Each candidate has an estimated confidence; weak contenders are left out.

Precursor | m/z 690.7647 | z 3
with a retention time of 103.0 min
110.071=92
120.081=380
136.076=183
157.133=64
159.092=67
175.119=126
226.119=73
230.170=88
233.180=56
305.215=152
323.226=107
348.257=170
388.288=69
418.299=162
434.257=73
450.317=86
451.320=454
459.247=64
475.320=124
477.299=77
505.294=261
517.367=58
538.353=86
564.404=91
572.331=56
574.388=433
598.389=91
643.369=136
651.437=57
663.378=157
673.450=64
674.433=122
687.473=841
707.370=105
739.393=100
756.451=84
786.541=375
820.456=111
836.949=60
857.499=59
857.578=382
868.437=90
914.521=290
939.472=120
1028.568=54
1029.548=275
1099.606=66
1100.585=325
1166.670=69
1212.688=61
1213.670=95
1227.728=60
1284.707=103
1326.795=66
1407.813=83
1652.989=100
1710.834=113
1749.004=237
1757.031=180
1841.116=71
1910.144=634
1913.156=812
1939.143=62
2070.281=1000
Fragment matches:
451.320  y1 +K(+304.21)
564.404  y2 +L
1227.728  y9
1326.795  y10 +V
1652.989  y13 +VQV
418.299  b1 +(+304.21)-I
517.367  b2 +V
1166.670  b8
1407.813  b11 +AVA
2070.281  p
305.215  tag ion
Top candidate: (+304.21)-IVQVVTAEAVAVLK(+304.21) and a sodium ion in place of a proton (+21.982 Da), position not fixed by the fragments
Confidence in the match: 40%
Also possible: n/a
Precursor neutral mass: 2069.272 Da

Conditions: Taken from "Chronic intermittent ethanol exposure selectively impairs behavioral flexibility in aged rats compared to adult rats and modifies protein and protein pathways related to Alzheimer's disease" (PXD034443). Material from Rattus norvegicus was analysed. Conditions of this sample: material: hippocampus; time: aged (70 weeks old at start); tmt mix: ethanol gavage and water gavage rats; fraction: 22. Digestion was done with trypsin. The instrument used was Q Exactive HF.